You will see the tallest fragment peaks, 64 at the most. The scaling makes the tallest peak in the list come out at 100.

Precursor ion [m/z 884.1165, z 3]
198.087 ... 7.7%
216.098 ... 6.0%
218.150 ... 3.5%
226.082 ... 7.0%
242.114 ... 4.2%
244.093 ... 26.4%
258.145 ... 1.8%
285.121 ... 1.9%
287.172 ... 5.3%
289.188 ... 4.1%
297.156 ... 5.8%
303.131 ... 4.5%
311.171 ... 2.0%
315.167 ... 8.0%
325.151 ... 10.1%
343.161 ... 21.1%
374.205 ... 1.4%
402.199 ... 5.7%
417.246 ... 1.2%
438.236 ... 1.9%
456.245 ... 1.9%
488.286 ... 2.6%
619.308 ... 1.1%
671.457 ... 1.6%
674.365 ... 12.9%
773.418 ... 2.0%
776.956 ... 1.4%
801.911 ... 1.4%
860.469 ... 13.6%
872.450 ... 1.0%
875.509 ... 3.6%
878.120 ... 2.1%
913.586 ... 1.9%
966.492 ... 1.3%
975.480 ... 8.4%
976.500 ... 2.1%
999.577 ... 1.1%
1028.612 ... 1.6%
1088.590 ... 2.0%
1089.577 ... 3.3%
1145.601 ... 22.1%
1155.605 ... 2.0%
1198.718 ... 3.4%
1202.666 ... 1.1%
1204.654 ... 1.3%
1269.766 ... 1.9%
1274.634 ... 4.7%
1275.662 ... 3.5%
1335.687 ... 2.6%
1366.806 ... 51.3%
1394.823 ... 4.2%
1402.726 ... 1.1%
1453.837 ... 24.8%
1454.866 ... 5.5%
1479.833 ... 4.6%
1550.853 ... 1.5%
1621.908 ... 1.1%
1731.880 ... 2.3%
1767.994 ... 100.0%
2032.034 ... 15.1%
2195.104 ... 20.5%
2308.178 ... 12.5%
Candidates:
* ENVLYTAKEAEKEGLDSVWALER (0.99)
Modifications: none
Theoretical neutral mass: 2649.3286 Da
Precursor mass error: -0.4 ppm
Share of listed intensity explained: 43%
Protein's organism: Nitrososphaera viennensis
Ions assigned:
- a2, 216.098
- b2-H2O, 226.082
- b2, 244.093
- internal KE, 258.145
- a3, 315.167
- b3-H2O, 325.151
- b3, 343.161
- y3, 417.246
- b4-H2O, 438.236
- b4, 456.245
- y4, 488.286
- b5, 619.308
- y5, 674.365
- y6, 773.418
- y14^2, 801.911
- y7, 860.469
- precursor-H2O^3, 878.120
- y8, 975.480
- y9, 1088.590
- y10, 1145.601
- y11, 1274.634
- y12, 1402.726
- y15, 1731.880
- y18, 2032.034
- y19, 2195.104
- y20, 2308.178

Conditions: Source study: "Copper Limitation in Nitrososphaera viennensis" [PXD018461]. Organism(s): Nitrososphaera viennensis EN76. Digestion was done with trypsin. Spectrometer: Q Exactive Plus. Fragment m/z values are singly charged equivalents where a charge could be assigned, and as recorded otherwise.